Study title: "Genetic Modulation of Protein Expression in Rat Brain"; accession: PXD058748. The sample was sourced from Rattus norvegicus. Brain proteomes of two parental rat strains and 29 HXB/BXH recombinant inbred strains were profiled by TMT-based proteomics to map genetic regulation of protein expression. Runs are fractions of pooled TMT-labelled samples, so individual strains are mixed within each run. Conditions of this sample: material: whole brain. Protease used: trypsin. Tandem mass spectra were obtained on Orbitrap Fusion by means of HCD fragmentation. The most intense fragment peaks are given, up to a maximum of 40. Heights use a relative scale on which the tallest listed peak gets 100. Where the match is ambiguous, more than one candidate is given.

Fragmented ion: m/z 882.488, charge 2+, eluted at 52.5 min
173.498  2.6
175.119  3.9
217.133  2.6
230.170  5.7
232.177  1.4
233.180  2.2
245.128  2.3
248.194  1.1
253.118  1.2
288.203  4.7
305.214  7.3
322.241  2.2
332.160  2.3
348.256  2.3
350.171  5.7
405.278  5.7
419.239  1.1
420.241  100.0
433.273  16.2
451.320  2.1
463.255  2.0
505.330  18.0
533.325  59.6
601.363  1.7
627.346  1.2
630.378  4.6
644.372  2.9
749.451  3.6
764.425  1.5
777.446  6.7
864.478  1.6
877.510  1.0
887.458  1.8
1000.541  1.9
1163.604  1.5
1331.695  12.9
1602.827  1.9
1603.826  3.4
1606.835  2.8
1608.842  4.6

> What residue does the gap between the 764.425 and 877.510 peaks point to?
For a gap of 113.085, the match is leucine or isoleucine (L/I), with residue mass 113.084.

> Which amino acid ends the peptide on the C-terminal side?
Residue: arginine (R).

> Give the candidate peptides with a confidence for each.
1. [TMTpro]-QPAYLGGENLELR | 99%

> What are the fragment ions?
ion	m/z
y1	175.119
y2	288.203
intact tag	305.214
a1	405.278
b1	433.273
b3	601.363
y5-NH3	627.346
y5	644.372
b4	764.425
b5	877.510
y8	887.458
y9	1000.541
y10	1163.604
y12	1331.695

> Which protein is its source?
Chromodomain helicase DNA binding protein 2 (Chd2, A0A0G2KA92), residues 486 to 498.

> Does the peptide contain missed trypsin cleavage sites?
No.